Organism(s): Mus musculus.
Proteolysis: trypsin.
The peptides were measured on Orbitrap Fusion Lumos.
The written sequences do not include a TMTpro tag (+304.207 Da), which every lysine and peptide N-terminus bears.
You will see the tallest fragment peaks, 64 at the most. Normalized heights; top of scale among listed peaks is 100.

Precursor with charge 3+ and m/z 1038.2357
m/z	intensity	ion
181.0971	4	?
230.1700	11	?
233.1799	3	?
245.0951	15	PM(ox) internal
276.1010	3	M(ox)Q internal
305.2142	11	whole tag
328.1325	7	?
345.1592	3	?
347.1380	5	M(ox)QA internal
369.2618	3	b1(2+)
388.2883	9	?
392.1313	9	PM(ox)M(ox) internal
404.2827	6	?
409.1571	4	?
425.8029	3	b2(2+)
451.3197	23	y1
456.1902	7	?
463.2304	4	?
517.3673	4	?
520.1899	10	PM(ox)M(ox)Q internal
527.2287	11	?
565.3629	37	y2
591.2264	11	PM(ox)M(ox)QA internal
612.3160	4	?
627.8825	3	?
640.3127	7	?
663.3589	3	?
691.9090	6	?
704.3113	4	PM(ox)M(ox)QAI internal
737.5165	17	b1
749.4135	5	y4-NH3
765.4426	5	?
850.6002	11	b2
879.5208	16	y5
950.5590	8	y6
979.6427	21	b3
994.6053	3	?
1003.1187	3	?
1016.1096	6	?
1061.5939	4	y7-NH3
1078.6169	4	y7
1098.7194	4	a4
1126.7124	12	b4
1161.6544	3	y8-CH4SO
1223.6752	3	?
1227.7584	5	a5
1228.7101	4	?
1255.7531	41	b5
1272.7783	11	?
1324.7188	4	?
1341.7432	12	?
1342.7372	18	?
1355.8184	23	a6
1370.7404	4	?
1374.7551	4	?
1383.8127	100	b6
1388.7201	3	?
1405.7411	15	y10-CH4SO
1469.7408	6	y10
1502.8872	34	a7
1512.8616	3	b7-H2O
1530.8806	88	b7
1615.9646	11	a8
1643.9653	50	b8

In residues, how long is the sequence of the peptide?
Residues: 18.

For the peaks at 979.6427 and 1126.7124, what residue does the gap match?
The spacing comes out at 147.0697. That corresponds to phenylalanine (F), residue mass 147.0684.

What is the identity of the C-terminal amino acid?
Residue: lysine (K).

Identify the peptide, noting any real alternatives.
KIEFEQFLPM(ox)M(ox)QAISNNK
Estimated confidence: 0.99
Alternative assignments: none found

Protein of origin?
Myosin light chain 1/3, skeletal muscle isoform (Myl1, P05977), residues 101 to 118.

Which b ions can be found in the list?
b1, b2, b3, b4, b5, b6, b7 and b8.

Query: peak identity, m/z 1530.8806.
The identity of the m/z 1530.8806 peak is b7: the first 7 residues (KIEFEQF), charge 1+.